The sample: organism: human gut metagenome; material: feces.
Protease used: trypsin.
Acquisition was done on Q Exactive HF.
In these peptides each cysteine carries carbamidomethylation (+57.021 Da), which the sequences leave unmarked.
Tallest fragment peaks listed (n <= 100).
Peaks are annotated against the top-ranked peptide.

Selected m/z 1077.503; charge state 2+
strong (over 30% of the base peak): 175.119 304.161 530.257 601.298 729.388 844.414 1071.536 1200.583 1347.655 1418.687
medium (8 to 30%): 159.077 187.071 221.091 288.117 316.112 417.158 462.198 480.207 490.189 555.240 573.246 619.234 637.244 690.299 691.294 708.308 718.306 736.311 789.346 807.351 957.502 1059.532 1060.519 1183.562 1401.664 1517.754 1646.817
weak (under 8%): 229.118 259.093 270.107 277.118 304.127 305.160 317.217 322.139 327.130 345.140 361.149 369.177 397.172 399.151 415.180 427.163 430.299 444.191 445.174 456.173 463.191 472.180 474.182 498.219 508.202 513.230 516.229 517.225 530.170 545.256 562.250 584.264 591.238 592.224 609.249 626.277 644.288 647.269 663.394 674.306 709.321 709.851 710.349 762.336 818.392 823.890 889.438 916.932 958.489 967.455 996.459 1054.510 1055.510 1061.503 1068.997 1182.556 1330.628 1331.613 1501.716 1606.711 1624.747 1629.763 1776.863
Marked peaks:
int GT: 159.077
y(1): 175.119
int GE: 187.071
b(2): 221.091
int EV: 229.118
int EE: 259.093
int TGE-H2O: 270.107
int FE: 277.118
int TGE: 288.117
b(3)-H2O: 304.127
y(2): 304.161
int GEE: 316.112
b(3): 322.139
int GTGE: 345.140
b(4)-H2O: 361.149
int GEEV: 415.180
int TGEE: 417.158
int AFEN: 462.198
a(5): 480.207
b(5)-H2O: 490.189
b(5): 508.202
y(4)-NH3: 513.230
y(4): 530.257
y(5)-NH3: 584.264
y(5): 601.298
a(6): 609.249
b(6)-H2O: 619.234
b(6): 637.244
y(12) 2+: 709.851
y(12) 2+ M+1: 710.349
b(7)-H2O: 718.306
y(6): 729.388
b(7): 736.311
b(8)-H2O: 789.346
b(8): 807.351
y(7): 844.414
y(16) 2+: 916.932
y(8): 957.502
y(17) 2+: 967.455
y(9)-NH3: 1054.510
prec-NH3 2+: 1068.997
y(9): 1071.536
y(10)-NH3: 1183.562
y(10): 1200.583
y(11)-NH3: 1330.628
y(11): 1347.655
y(12)-NH3: 1401.664
y(12): 1418.687
y(13): 1517.754
b(15): 1624.747
y(14)-NH3: 1629.763
y(14): 1646.817
Likeliest peptide: YGTGEEVAFENIDKAPEER
Confidence in the match: 0.99
Close rivals: none close
Formula: C93H140N24O35 | Monoisotopic mass: 2152.9913 Da | Matched intensity: 79% | Bonds covered: 15 of 18